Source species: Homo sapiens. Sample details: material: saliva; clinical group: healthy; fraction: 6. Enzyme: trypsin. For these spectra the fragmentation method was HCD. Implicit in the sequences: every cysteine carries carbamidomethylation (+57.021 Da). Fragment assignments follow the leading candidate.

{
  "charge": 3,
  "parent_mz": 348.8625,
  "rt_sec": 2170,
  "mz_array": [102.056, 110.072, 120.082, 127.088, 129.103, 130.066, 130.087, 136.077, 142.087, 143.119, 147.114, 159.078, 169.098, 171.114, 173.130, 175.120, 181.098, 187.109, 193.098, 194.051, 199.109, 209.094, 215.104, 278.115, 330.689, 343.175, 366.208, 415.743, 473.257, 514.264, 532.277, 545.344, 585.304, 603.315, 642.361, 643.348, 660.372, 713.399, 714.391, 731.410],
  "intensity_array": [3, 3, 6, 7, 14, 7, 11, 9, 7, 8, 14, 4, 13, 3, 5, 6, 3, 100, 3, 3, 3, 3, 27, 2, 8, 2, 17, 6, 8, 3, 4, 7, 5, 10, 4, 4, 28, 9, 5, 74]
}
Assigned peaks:
- y1 +K, 147.114
- y4 +RLE, 545.344
- y5 +N(+0.98), 660.372
- y5(2+), 330.689
- y6 +A, 731.410
- y6(2+), 366.208
- y7(2+) +V, 415.743
- y8(2+) +D, 473.257
- b2 +VD, 215.104
- y1-18, 129.103
- y1-17, 130.087
- y5-18, 642.361
- y5-17, 643.348
- y6-18, 713.399
- a2, 187.109
- int. VA-28, 143.119
- int. VA, 171.114
- int. AN(+0.98)R, 343.175
- int. N(+0.98)RLE, 514.264
- E immonium, 102.056
Proposed peptide: VDVAN(+0.98)RLEK (0.99)
Elemental formula: C44H77N13O16
Theoretical neutral mass: 1043.5611 Da
Matched intensity: 77%
Backbone bonds with an ion: 6 of 8
Protein: Periplakin (PPL, O60437)
Position in protein: 611-619